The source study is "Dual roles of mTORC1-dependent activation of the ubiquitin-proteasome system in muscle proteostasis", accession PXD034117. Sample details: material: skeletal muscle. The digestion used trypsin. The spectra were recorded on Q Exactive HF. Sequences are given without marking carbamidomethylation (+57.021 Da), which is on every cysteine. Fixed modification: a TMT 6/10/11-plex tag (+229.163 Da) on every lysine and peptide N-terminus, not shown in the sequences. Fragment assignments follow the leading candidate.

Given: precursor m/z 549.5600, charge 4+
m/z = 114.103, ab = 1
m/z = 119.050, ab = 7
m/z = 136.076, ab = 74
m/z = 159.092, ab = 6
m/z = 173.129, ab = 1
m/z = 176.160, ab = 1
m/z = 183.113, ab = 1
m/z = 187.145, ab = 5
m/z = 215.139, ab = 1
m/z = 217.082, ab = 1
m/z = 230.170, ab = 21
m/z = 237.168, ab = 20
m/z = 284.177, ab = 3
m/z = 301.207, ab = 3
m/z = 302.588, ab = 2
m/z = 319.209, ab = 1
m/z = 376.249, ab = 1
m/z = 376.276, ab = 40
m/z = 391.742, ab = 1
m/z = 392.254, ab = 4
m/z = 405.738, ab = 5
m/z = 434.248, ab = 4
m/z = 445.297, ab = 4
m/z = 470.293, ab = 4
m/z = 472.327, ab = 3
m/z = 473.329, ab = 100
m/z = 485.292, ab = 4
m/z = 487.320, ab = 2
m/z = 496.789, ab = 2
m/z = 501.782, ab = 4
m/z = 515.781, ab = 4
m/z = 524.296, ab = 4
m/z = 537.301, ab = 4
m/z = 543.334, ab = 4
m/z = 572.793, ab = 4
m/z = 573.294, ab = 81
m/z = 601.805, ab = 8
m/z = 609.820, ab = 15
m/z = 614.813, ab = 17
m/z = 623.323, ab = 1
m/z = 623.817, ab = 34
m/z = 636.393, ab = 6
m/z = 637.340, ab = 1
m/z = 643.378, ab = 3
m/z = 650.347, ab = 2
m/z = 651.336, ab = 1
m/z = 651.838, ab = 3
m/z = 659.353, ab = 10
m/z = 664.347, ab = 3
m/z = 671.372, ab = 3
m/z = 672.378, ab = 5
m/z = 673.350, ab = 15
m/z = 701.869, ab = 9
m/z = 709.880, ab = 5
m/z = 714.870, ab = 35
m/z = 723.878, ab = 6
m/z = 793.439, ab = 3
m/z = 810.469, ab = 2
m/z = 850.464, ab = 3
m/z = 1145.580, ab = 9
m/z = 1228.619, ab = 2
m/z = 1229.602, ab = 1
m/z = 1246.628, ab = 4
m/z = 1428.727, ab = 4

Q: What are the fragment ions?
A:
- 136.076: imm(Y)
- 187.145: TL-CO internal
- 215.139: TL internal
- 217.082: DT internal
- 230.170: intact tag
- 237.168: y2²⁺
- 284.177: b3-NH3²⁺
- 376.276: y1
- 405.738: b5²⁺
- 434.248: b6²⁺
- 470.293: b2-NH3
- 473.329: y2
- 487.320: b2
- 515.781: b7²⁺
- 573.294: b8²⁺
- 614.813: b9-H2O²⁺
- 623.817: b9²⁺
- 636.393: y3
- 664.347: b10-H2O²⁺
- 673.350: b10²⁺
- 714.870: b11-H2O²⁺
- 723.878: b11²⁺
- 793.439: b5-NH3
- 810.469: b5
- 850.464: b6-NH3
- 1145.580: b8
- 1228.619: b9-H2O
- 1229.602: b9-NH3
- 1246.628: b9
- 1428.727: b11-H2O

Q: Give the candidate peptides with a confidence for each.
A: TRPPEGYDTVTLYPK (confidence 99%)